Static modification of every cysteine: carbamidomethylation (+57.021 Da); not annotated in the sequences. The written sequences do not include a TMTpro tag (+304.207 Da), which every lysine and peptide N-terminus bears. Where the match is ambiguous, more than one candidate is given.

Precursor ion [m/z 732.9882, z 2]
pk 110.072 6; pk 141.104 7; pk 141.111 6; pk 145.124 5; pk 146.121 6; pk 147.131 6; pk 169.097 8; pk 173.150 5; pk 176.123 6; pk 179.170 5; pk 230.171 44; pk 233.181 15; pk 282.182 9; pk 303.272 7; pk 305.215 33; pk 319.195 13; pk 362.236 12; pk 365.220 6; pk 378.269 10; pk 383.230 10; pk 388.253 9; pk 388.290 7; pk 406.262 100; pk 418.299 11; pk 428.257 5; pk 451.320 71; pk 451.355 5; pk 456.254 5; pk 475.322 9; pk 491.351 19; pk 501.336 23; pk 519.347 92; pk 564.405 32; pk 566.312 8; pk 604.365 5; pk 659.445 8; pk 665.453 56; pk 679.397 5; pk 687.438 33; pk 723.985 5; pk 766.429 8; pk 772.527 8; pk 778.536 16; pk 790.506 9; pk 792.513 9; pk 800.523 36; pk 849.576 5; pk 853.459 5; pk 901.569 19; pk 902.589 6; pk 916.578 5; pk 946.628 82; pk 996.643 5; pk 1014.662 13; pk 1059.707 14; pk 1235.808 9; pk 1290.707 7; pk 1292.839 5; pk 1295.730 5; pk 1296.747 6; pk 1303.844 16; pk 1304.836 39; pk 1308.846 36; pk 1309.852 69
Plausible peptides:
1. TLPAITLK (99%)
Formula: C56[13C]14H123N11[15N]4O17 | Theoretical neutral mass: 1463.9572 Da | Mass error: +3.1 ppm | Bond coverage: 7 of 7 | Protein: Cathepsin D (CTSD, P07339) | Termini: one end was not made by the enzyme | Order taken from the database: none
Labelled peaks:
- b(1)+, 406.262
- b(2)+, 519.347
- y(6)+, 946.628
- y(1)+, 451.320
- y(3)+, 665.453
- b(5)+, 800.523
- intact tag, 305.215
- b(4)+, 687.438
- y(2)+, 564.405
- b(2)-H2O+, 501.336
- a(2)+, 491.351
- b(6)+, 901.569
- y(4)+, 778.536
- y(7)+, 1059.707
- b(7)+, 1014.662
- a(1)+, 378.269
- int(PAIT), 383.230
- int(LPA), 282.182
- a(5)+, 772.527
- int(PA), 169.097
- a(4)+, 659.445
- int(PA-CO), 141.104
- b(7)-H2O+, 996.643
- y(5)+, 849.576
- p-H2O++, 723.985

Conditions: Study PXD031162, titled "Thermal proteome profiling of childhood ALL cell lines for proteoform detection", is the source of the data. The sample was taken from Homo sapiens. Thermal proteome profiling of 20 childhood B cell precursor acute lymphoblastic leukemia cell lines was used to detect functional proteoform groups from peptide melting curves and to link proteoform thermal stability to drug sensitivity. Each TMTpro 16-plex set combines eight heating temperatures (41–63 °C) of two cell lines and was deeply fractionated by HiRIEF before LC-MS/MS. Recorded for this sample: material: cells; health: childhood B cell precursor acute lymphoblastic leukemia; extract: soluble protein after heat treatment; fraction: 57. Enzymatic digestion was performed using trypsin. Recorded with HCD fragmentation (instrument: Q Exactive HF).